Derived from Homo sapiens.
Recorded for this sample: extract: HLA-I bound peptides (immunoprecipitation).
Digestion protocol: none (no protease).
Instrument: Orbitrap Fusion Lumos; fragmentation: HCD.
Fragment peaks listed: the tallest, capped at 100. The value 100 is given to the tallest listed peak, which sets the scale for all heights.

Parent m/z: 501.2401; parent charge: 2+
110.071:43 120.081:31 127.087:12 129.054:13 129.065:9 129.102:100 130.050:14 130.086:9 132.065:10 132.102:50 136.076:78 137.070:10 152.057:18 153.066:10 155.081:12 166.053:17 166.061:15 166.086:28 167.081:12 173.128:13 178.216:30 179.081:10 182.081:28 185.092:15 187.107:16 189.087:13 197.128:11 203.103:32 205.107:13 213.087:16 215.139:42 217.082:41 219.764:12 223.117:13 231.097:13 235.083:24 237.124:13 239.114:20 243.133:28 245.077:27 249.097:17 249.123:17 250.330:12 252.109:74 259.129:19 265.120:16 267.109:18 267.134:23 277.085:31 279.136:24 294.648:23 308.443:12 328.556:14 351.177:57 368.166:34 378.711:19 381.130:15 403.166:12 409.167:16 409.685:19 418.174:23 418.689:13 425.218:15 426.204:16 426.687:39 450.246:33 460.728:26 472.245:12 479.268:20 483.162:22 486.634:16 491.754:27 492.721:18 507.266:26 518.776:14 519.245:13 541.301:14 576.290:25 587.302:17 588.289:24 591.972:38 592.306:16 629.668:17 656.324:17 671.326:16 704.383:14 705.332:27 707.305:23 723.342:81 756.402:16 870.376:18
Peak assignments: 132.10 [y1+] | 279.14 [y2+] | 252.11 [b2+] | 351.18 [b3+] | 450.25 [b4+] | 507.27 [b5+] | 723.34 [b7+] | 870.38 [b8+] | 215.14 [y2-CH4SO+] | 587.30 [y6-CH4SO+] | 235.08 [b2-NH3+] | 576.29 [b6-H2O+] | 705.33 [b7-H2O+] | 426.69 [b8-H2O++] | 492.72 [precursor-NH3++] | 110.07 [imm. H]
Candidate: NHVVGSEM[+15.9949]I, firm
Theoretical neutral mass: 1000.4648 Da
Mass error: +0.9 ppm
Share of listed intensity explained: 29%
Bond coverage: 6 of 8
Protein's organism: Homo sapiens
Residues the ladder does not order: N1-H2, S6-E7